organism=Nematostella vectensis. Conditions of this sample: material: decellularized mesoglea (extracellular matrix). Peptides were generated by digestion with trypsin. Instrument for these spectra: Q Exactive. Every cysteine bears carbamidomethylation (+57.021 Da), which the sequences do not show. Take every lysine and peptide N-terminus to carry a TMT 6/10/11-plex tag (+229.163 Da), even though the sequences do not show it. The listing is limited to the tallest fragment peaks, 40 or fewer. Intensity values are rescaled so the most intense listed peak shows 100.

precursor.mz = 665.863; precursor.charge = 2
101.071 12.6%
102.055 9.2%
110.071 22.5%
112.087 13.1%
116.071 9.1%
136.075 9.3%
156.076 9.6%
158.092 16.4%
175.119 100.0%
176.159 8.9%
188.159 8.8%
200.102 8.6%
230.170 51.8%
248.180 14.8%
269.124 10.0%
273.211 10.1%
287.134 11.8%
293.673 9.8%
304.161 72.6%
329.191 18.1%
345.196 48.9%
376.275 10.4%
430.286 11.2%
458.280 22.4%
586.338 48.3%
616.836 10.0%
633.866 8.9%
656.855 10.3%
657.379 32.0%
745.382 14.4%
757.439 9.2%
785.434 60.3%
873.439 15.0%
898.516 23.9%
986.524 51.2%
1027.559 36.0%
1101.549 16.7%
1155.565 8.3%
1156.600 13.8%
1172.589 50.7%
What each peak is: 175.119 [y1], 304.161 [y2], 745.382 [y6], 873.439 [y7], 986.524 [y8], 345.196 [b1], 458.280 [b2], 586.338 [b3], 657.379 [b4], 785.434 [b5], 898.516 [b6], 1027.559 [b7], 1156.600 [b8], 158.092 [y1-NH3], 287.134 [y2-NH3], 430.286 [a2], 757.439 [a5], 656.855 [parent-H2O++], 200.102 [internal-QA], 101.071 [imm Q], 102.055 [imm E], 112.087 [imm R-NH3], 230.170 [tag ion]
Candidates:
- DLQAQLEER, confident, 99%
Formula: C53[13C]4H96N15[15N]O20
Monoisotopic mass: 1329.7091 Da
Intensity explained: 75%
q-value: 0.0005
Protein: Uncharacterized protein (NEMVEDRAFT_v1g222754, A7T5W4)
Order not fixed by the main ion series: none